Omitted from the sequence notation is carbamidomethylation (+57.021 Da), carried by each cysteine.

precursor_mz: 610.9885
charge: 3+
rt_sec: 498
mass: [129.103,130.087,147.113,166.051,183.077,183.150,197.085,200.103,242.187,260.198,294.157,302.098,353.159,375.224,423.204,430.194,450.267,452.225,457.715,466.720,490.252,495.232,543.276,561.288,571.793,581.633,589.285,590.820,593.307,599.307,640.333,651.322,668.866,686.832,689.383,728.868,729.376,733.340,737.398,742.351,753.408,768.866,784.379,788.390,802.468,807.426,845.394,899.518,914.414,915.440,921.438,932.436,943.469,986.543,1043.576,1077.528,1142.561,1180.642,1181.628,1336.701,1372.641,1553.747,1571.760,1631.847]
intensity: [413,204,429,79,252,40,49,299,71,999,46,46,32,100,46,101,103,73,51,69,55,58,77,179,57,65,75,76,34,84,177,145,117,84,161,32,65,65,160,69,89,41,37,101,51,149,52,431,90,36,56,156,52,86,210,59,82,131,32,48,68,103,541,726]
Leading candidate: AQGTHGVHGSPLKADDIK (0.99)
Precursor mass error: +2.9 ppm | Backbone bonds with an ion: 14 of 17 | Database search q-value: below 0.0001 | Protein: Transketolase (SMACR_04018, A0A8S8ZPE7) | Residues: 258-275 | Precursor neutral mass: 1829.944 Da | Order not fixed by the main ion series: A1-Q2, G3-T4, G6-V7
Ion assignments:
260.198 y2
1631.847 y16
1571.760 b16
899.518 y8
147.113 y1
129.103 y1-H2O
200.103 b2
183.077 b2-NH3
1043.576 y10
130.087 y1-NH3
561.288 y5
640.333 int PLKADD
689.383 y6
737.398 y14++
932.436 b10
807.426 y16-H2O++
651.322 b7
1180.642 y11
668.866 y13++
1553.747 b16-H2O
450.267 y8++
430.194 int KADD
788.390 b8
375.224 y3
914.414 b10-H2O
986.543 y9
1142.561 b12
543.276 y5-H2O
590.820 y11++
242.187 y2-H2O
466.720 b10++
495.232 b5
571.793 b12++
490.252 y4
845.394 b9
457.715 b10-H2O++
802.468 y7
294.157 int HGV
423.204 b9++
302.098 int ADD
728.868 b15++
353.159 int GTHG

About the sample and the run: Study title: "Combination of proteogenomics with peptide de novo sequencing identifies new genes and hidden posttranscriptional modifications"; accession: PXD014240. The sample analysed here came from Sordaria macrospora. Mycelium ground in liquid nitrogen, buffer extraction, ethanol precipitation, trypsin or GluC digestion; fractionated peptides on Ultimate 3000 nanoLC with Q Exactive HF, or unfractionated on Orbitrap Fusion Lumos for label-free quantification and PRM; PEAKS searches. Sample conditions: strain: R19027 (wild type); genotype: wild type; genome: PRJNA391581; material: mycelium; time: 7 days; medium: BMM liquid medium; method: trypsin digestion, pH 8. Digest: trypsin.